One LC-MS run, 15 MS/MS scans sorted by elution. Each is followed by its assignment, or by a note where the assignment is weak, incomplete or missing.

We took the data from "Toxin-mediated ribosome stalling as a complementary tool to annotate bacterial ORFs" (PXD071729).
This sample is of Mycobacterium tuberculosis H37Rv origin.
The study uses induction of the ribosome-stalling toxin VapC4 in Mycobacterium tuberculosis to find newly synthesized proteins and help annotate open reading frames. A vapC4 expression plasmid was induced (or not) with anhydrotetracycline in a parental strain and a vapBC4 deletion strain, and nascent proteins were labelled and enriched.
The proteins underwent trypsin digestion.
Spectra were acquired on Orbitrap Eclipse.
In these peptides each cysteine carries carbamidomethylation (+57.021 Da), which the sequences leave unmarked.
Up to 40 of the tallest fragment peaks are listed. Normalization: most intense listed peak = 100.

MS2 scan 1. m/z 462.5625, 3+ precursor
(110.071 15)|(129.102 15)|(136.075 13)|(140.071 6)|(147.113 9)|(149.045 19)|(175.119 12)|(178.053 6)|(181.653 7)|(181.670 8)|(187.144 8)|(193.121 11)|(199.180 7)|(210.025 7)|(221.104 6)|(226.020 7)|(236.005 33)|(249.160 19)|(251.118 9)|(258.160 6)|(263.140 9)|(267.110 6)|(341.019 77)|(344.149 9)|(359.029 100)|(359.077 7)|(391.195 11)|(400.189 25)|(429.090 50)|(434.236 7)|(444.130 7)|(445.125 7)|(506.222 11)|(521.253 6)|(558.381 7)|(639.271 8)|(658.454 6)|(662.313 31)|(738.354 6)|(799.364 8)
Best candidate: ETLIEHGVDSER at M+1 (confident, 99%)
What each peak is: y6+ = 662.313 | y7++ = 400.189 | immonium H = 110.071 | y1+ = 175.119 | y4+ = 506.222 | y3+ = 391.195 | y9++ = 521.253

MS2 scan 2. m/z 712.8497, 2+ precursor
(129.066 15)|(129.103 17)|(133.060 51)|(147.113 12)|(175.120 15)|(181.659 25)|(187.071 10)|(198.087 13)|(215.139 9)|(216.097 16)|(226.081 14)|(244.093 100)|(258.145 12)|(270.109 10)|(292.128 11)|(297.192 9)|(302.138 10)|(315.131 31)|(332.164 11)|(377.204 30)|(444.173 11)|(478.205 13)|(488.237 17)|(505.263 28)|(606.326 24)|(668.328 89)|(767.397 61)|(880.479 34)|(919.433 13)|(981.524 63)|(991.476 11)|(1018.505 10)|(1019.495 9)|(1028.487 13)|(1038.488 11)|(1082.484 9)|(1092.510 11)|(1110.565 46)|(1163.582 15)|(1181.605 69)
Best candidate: N[+0.9840]QAETLVYQTEK (likely, 80%); alternatively NQ[+0.9840]AETLVYQTEK (unlikely, 20%)
Same sequence; the site is what is uncertain.
What each peak is for the leading candidate: b2+ = 244.093 | y5+ = 668.328 | y10+ = 1181.605 | y8+ = 981.524 | y6+ = 767.397 | y9+ = 1110.565 | y7+ = 880.479 | b3+ = 315.131 | y3+ = 377.204 | y4+ = 505.263 | y1-H2O+ = 129.103 | y4-NH3+ = 488.237 | a2+ = 216.097 | y10-H2O+ = 1163.582 | b2-H2O+ = 226.081 | y2-H2O+ = 258.145 | y1+ = 147.113 | int. YQ = 292.128 | b4+ = 444.173 | int. AET = 302.138 | int. TL = 215.139

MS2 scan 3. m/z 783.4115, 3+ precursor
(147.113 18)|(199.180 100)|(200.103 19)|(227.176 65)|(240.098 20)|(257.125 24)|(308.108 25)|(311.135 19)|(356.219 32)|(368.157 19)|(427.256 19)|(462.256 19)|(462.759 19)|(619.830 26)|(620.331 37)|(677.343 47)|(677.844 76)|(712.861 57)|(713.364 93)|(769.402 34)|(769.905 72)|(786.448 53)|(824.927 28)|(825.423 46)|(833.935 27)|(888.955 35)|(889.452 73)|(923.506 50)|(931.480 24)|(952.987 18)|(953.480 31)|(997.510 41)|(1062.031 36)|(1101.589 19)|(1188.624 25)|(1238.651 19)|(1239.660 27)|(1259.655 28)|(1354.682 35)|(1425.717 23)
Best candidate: LLEAQQQLAN[+0.9840]SEVHGQAGGGLVK (probable, 90%)
What each peak is: a2+ = 199.180 | y15++ 13C = 713.364 | y14++ 13C = 677.844 | y18-NH3++ 13C = 889.452 | b2+ = 227.176 | y15++ = 712.861 | y9+ = 786.448 | y10+ = 923.506 | y14++ = 677.343 | y17-NH3++ 13C = 825.423 | y13++ 13C = 620.331 | y18-NH3++ = 888.955 | y16++ = 769.402 | b3+ = 356.219 | y17-NH3++ = 824.927 | y13+ 13C = 1239.660 | y13++ = 619.830 | int. QQ = 257.125 | b13+ = 1425.717 | y10++ 13C = 462.759 | y13+ = 1238.651 | int. AQ = 200.103 | b4+ = 427.256 | y10++ = 462.256 | y1+ = 147.113

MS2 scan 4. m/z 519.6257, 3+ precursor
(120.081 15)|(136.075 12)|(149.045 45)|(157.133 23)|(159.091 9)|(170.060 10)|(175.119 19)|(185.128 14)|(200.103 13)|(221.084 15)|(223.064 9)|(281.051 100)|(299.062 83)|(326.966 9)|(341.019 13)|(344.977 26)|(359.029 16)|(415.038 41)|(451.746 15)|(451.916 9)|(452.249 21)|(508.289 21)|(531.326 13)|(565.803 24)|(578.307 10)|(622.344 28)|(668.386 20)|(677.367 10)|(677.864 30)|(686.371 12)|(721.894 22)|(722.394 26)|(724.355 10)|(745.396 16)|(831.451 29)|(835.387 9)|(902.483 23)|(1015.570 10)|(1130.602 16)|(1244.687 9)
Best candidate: IAQLDLAYHDIKR at M+1 (confident, 99%)
What each peak is: y11-NH3++ = 677.864 | y6+ = 831.451 | y10++ = 622.344 | y12++ 13C = 722.394 | y9++ = 565.803 | a2+ = 157.133 | y7+ = 902.483 | y12++ = 721.894 | y8++ = 508.289 | y7++ 13C = 452.249 | y5+ = 668.386 | y1+ = 175.119 | y9+ = 1130.602 | y7++ = 451.746 | b2+ = 185.128 | y4+ = 531.326 | immonium Y = 136.075 | y11++ = 686.371 | y8+ = 1015.570 | y11-H2O++ = 677.367

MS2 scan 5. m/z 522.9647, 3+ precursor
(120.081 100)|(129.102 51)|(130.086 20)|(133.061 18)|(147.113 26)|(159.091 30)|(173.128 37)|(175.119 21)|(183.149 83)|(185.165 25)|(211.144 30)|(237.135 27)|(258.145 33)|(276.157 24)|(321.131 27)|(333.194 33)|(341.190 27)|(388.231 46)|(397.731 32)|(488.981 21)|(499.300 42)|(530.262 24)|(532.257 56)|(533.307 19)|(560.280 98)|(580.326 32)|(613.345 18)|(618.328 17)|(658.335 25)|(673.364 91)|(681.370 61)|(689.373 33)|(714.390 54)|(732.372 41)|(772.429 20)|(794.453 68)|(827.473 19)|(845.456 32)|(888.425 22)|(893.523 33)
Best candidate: IRPGEQLVLGDGVGR at M+1 (probable, 90%)
What each peak is: y6+ = 560.280 | y7+ = 673.364 | b7+ = 794.453 | b6+ = 681.370 | y4+ = 388.231 | b8+ = 893.523 | b7++ = 397.731 | b6++ = 341.190 | y1+ = 175.119 | y8+ = 772.429

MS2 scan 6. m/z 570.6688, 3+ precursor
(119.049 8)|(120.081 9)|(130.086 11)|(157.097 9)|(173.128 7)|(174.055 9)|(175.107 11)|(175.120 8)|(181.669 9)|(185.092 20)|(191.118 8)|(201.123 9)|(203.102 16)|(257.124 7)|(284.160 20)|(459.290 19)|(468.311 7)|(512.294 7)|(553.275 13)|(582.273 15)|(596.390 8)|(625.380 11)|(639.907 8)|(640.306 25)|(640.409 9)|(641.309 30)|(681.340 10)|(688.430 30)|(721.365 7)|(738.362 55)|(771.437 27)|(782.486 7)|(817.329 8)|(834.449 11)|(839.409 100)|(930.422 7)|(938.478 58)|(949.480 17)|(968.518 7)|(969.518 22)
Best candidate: AFDPSAGKPLAIIRPR at M+1 (probable, 90%)
What each peak is: y13++ = 688.430 | y13+++ = 459.290 | immonium F = 120.081 | y12++ 13C = 640.409 | y1+ = 175.120 | y11++ = 596.390 | y12++ = 639.907 | a2+ = 191.118 | y8++ = 468.311

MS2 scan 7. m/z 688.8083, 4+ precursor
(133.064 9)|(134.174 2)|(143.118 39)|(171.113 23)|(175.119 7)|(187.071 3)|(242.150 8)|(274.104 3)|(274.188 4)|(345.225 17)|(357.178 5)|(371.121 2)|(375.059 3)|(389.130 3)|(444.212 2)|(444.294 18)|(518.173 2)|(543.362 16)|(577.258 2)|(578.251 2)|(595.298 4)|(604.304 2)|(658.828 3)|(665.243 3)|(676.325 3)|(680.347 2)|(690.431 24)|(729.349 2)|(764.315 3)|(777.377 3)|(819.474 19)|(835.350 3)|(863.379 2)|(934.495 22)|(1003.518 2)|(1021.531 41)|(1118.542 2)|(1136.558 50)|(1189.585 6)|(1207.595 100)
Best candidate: CRPYVSTDSNDWLNEHPGM[+15.9949]AVMR at M+1 (unlikely, 35%); alternatively CRPYVSTDSNDWLNEHPGMAVM[+15.9949]R at M+1 (unlikely, 25%)
Same sequence; the site is what is uncertain.
What each peak is for the leading candidate: y1+ = 175.119 | b5+ = 676.325 | y7+ = 777.377 | b4+ = 577.258

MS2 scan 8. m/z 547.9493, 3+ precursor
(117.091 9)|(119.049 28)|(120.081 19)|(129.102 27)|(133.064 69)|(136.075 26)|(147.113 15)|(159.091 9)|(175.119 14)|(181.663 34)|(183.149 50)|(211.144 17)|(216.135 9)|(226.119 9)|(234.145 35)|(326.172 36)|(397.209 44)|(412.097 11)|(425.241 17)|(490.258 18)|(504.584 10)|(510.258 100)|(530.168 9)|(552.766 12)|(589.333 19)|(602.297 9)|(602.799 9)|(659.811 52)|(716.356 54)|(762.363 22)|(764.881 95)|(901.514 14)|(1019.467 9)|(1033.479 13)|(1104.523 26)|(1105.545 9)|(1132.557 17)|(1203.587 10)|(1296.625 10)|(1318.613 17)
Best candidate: IPLDVAEGDTVIYSK + a sodium ion in place of a proton (+21.982 Da) (site open) (probable, 90%)
What each peak is: y14+++ = 510.258 | y14++ = 764.881 | y13++ = 716.356 | y12++ = 659.811 | a2+ = 183.149 | y3+ = 397.209 | int. PLD = 326.172 | y2+ = 234.145 | y1-H2O+ = 129.102 | immonium Y = 136.075 | y10+ = 1104.523 | b11+ = 1132.557 | b2+ = 211.144 | y12+ = 1318.613 | int. PLDV = 425.241 | y1+ = 147.113 | b10+ = 1033.479 | y10++ = 552.766 | y11+ = 1203.587 | y11++ 13C = 602.799 | y2-H2O+ = 216.135 | y11++ = 602.297

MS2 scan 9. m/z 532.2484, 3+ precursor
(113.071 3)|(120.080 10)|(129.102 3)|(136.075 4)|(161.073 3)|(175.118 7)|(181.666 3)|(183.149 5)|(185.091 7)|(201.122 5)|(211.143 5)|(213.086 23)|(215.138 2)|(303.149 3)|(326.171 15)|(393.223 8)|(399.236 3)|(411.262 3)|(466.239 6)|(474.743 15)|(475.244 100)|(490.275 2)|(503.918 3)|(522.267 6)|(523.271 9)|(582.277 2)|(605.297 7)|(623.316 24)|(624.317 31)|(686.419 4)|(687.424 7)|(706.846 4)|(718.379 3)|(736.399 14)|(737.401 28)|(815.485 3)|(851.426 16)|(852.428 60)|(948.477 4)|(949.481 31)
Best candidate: GMELFCAGTHPFAR at M+1 (possible, 50%); alternatively CGGGGYGIHGRGFGSR (unlikely, 10%)
Another sequence also explains some of the peaks.
What each peak is for the leading candidate: immonium F = 120.080 | y3+ = 393.223 | y1+ = 175.118 | a2+ = 161.073 | y4+ = 490.275 | y10++ = 582.277

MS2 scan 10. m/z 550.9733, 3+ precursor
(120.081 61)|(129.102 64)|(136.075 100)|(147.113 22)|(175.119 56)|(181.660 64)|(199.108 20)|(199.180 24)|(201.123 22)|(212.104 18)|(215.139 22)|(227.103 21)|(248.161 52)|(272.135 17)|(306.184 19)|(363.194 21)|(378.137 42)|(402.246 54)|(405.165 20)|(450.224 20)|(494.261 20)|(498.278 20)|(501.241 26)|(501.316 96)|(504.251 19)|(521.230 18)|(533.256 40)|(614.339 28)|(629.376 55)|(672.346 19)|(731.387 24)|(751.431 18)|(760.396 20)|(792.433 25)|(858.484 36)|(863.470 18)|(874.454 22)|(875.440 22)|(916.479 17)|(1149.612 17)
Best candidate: AKFPELTAYQVINR at M+1 (probable, 90%)
What each peak is: immonium Y = 136.075 | y4+ = 501.316 | immonium F = 120.081 | y1+ = 175.119 | y5+ = 629.376 | y3+ = 402.246 | b8+ = 858.484 | y6+ = 792.433 | int. LT = 215.139 | int. PE = 227.103 | int. PE-CO = 199.108 | y7+ = 863.470 | y2-NH3+ = 272.135 | b10+ = 1149.612

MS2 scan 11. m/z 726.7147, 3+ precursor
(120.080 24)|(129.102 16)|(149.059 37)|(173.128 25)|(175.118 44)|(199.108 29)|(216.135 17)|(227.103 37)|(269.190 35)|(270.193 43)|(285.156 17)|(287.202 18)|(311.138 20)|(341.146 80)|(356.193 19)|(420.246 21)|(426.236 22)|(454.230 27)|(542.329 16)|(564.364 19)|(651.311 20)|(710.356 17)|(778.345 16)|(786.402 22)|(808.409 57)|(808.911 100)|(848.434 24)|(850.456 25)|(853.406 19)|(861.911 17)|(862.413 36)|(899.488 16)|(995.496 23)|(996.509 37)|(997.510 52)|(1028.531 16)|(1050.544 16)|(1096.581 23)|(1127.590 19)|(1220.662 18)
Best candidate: DGKDHVIWVVELDEPAAGVK at M+1 (probable, 90%)
What each peak is: y8+ = 786.402 | y11+ = 1127.590 | y10+ = 1028.531 | y1-H2O+ = 129.102 | b9+ = 1050.544 | y6+ = 542.329 | y9+ = 899.488

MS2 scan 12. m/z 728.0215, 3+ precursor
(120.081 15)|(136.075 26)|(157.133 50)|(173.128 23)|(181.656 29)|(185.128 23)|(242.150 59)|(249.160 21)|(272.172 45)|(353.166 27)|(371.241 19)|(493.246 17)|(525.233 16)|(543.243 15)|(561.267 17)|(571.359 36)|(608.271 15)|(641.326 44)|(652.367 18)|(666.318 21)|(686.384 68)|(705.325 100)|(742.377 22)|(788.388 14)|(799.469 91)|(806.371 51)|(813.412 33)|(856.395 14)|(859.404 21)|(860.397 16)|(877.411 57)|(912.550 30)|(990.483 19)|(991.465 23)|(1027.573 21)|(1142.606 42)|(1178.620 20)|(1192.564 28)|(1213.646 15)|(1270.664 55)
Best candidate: IQGGW[+3.9949]LEFDAAIATPDQM[+15.9949]AK (unlikely, 35%)
What each peak is: y6+ = 705.325 | b2+ = 242.150 | y8+ = 877.411 | y7+ = 806.371 | y6-CH4SO+ = 641.326 | y8-CH4SO+ = 813.412 | b11+ = 1192.564 | y6++ = 353.166 | y7-CH4SO+ = 742.377 | y8-H2O+ = 859.404 | y9+ = 990.483 | y4+ = 493.246 | y5+ = 608.271 | immonium F = 120.081 | b7+ = 788.388

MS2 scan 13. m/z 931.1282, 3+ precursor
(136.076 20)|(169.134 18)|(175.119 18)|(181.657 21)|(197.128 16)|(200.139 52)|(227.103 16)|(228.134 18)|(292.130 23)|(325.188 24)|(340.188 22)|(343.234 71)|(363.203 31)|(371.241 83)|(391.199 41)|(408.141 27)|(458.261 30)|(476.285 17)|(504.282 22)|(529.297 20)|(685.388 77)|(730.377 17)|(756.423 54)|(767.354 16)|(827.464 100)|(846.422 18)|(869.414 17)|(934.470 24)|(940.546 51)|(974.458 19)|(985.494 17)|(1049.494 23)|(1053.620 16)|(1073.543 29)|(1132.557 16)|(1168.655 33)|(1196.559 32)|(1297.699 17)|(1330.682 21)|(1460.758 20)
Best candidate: YAGVIPELPSGDAPVQFDSDM[+15.9949]TLPVR at M+1 (probable, 90%)
What each peak is: y3+ = 371.241 | b4+ = 391.199 | y10+ = 1196.559 | a4+ = 363.203 | y8+ = 934.470 | int. PVQ = 325.188 | b3+ = 292.130 | y9+ = 1049.494 | b5+ = 504.282 | int. IPE = 340.188 | immonium Y = 136.076 | y18++ = 974.458 | int. AGV = 228.134 | y1+ = 175.119 | y9-CH4SO+ = 985.494 | b7+ = 730.377 | a5+ = 476.285 | y10-CH4SO+ = 1132.557

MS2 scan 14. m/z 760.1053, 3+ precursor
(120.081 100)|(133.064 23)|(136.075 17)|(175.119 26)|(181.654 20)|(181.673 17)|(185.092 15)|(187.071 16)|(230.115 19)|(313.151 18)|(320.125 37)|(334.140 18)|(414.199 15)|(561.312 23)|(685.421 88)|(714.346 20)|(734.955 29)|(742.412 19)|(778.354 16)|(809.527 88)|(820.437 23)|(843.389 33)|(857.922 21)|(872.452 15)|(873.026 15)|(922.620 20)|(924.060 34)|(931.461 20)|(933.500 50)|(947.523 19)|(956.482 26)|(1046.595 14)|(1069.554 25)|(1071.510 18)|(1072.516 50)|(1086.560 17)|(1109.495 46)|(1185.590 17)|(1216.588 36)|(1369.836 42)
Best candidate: GATTTTYLVPVNHLPLTLPLR at M+1 (probable, 90%)
What each peak is: y12++ = 685.421 | y7+ = 809.527 | y12+ = 1369.836 | y13++ = 734.955 | y1+ = 175.119 | int. PVNHL = 561.312 | y8+ = 922.620 | b3+ = 230.115 | b4-H2O+ = 313.151 | immonium Y = 136.075 | b5-H2O+ = 414.199 | y15++ = 873.026

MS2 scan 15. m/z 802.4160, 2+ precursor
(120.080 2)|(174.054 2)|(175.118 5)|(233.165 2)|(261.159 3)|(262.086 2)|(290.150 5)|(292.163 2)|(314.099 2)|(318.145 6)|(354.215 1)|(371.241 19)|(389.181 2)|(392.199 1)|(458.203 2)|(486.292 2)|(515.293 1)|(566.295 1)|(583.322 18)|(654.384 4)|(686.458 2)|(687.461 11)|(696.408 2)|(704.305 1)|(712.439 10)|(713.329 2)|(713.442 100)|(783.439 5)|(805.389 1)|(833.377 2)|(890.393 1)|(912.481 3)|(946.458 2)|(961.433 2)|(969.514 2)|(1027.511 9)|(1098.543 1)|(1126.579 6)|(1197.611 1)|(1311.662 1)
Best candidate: LFMLEWEPAPLEK at M+1 (probable, 85%)
What each peak is: y6+ = 654.384 | b2+ = 261.159 | y4+ = 486.292 | a2+ = 233.165 | immonium F = 120.080 | y9+ = 1098.543 | b3+ = 392.199